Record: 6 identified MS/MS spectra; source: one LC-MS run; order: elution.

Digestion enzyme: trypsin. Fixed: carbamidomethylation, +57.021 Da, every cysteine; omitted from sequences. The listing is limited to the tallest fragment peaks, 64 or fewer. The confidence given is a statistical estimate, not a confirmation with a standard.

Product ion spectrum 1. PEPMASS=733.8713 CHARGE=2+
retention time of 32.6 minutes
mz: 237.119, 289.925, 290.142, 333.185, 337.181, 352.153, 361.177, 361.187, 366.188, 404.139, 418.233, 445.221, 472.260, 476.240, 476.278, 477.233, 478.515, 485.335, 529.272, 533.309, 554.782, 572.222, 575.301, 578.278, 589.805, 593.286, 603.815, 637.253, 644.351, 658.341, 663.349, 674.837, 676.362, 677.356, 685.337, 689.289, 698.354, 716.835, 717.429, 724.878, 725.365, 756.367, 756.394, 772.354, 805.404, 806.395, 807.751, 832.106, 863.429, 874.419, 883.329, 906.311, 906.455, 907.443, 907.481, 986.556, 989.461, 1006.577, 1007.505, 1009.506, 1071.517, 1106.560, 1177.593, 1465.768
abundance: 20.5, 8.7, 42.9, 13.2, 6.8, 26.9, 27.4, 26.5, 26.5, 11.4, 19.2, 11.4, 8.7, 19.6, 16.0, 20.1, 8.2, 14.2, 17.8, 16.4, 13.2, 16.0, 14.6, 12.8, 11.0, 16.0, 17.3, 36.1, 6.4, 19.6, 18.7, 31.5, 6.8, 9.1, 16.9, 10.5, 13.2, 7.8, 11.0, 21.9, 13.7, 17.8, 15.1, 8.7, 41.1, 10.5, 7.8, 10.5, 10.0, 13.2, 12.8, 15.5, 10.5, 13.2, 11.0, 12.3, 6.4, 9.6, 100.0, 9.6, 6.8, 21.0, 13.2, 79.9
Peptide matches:
* AFAAVTTETVETAR - 99%
Fragment annotation:
b_4: 361.187
y_8-NH3²⁺: 445.221
y_4: 476.240
b_7-H2O: 644.351
y_6-H2O: 658.341
y_6: 676.362
y_13²⁺: 698.354
p-H2O²⁺: 724.878
p-NH3²⁺: 725.365
y_7: 805.404
b_9-H2O: 874.419
y_8: 906.455
y_9: 1007.505
y_10: 1106.560
y_11: 1177.593

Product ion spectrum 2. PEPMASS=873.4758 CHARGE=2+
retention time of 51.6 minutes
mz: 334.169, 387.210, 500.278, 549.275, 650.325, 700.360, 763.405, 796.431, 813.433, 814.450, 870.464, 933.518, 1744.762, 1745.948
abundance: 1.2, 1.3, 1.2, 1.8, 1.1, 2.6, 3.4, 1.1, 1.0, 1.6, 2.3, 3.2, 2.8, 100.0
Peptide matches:
* GKDVQTALGILTYNPR - 90%
Fragment annotation:
y_4: 549.275
y_5: 650.325
b_7: 700.360
y_6: 763.405
b_9: 870.464
y_8: 933.518
p: 1745.948

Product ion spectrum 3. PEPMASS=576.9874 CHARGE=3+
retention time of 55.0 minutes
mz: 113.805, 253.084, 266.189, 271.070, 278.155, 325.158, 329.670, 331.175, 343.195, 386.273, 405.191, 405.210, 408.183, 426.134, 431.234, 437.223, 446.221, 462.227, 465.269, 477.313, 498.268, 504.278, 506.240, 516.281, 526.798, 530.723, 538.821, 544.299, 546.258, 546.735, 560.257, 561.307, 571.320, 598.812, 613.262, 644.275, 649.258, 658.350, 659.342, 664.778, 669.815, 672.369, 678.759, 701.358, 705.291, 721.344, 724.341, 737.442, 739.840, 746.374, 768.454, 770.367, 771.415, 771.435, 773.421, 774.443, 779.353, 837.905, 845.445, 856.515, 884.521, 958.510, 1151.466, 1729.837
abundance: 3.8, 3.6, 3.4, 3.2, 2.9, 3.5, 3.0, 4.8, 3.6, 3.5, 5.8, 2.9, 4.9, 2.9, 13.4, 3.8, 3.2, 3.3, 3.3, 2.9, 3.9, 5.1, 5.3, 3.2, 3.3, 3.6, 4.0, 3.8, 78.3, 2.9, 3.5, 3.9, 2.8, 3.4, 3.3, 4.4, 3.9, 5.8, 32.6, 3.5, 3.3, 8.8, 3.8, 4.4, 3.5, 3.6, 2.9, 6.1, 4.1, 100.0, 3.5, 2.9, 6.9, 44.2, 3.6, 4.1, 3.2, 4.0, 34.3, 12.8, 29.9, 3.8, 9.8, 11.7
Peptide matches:
* VKEFGPLIVSIDAQGR - 99%
Fragment annotation:
int KEF: 405.210
y_4: 431.234
b_4: 504.278
y_5: 546.258
b_5: 561.307
p-NH3³⁺: 571.320
b_6: 658.350
y_6: 659.342
y_7: 746.374
b_7: 771.435
y_8: 845.445
b_8: 884.521

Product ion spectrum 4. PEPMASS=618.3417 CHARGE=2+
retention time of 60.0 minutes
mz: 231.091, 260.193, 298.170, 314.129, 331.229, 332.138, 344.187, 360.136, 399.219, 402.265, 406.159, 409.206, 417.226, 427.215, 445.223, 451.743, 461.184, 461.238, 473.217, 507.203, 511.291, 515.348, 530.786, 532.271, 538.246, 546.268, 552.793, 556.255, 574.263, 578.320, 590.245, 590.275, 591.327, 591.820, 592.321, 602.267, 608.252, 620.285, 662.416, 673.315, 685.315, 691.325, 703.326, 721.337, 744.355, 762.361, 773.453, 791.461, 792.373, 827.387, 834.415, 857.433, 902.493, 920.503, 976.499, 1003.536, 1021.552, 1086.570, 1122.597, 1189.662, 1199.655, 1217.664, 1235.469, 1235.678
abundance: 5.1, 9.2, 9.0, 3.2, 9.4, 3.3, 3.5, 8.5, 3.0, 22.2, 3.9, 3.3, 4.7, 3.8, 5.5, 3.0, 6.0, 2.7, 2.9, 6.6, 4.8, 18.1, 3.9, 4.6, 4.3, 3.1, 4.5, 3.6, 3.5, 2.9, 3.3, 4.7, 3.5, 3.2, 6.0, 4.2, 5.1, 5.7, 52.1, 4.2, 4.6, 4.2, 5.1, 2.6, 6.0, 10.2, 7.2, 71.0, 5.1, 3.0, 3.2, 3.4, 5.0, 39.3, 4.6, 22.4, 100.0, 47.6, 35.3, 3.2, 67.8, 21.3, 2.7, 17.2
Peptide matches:
* LTTEEFIAAIK - 99%
Fragment annotation:
y_2: 260.193
b_3-H2O: 298.170
y_3: 331.229
int TEE: 360.136
y_4: 402.265
int EEF: 406.159
b_4-H2O: 427.215
b_4: 445.223
y_8-H2O²⁺: 451.743
int TTEE: 461.184
int EFIA: 461.238
int TEEF: 507.203
y_5: 515.348
a_5: 546.268
y_10-H2O²⁺: 552.793
b_5-H2O: 556.255
b_5: 574.263
y_6: 662.416
b_6-H2O: 703.326
b_6: 721.337
y_7-H2O: 773.453
y_7: 791.461
b_7: 834.415
y_8-H2O: 902.493
y_8: 920.503
b_9: 976.499
y_9-H2O: 1003.536
y_9: 1021.552
y_10: 1122.597
p: 1235.678

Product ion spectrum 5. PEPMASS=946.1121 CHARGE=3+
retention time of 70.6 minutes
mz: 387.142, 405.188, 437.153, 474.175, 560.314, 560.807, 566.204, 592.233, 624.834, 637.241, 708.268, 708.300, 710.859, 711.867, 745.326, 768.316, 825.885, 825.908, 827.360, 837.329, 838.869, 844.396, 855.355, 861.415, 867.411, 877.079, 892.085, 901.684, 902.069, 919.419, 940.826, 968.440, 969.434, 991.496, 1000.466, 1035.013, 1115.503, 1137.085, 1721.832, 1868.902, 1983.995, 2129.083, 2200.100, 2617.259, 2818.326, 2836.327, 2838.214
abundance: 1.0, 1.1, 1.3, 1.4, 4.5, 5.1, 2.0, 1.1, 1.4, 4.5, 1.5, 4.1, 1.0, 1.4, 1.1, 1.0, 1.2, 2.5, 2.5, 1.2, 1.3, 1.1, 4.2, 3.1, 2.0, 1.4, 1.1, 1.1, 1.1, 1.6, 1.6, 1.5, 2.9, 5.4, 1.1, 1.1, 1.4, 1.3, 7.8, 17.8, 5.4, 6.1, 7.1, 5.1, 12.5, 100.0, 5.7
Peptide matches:
* GYTDEAAFIFAETDGEPHNTITPIAR - 90%
Fragment annotation:
y_10²⁺: 560.314
b_5: 566.204
y_11²⁺: 624.834
b_6: 637.241
b_7: 708.268
y_13²⁺: 710.859
y_15²⁺: 825.908
b_8-H2O: 837.329
b_8: 855.355
y_16²⁺: 861.415
b_9: 968.440
y_18²⁺: 991.496
b_10: 1115.503
y_16: 1721.832
y_17: 1868.902
y_19: 2129.083
y_20: 2200.100
p: 2836.327

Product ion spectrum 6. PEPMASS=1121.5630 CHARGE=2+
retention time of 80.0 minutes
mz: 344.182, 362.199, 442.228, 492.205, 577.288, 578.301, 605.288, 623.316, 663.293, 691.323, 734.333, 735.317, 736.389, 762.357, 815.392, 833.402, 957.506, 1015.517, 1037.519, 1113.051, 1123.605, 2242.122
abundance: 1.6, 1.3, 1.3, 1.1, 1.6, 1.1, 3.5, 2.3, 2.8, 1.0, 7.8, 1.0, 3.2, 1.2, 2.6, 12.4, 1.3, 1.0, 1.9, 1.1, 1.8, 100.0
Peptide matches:
* AAADYLEVPLYHYLGGFNTK - 90%
Fragment annotation:
y_3: 362.199
b_5: 492.205
b_6: 605.288
y_6: 623.316
b_7: 734.333
y_7: 736.389
b_8-H2O: 815.392
b_8: 833.402
y_16²⁺: 957.506
p-NH3²⁺: 1113.051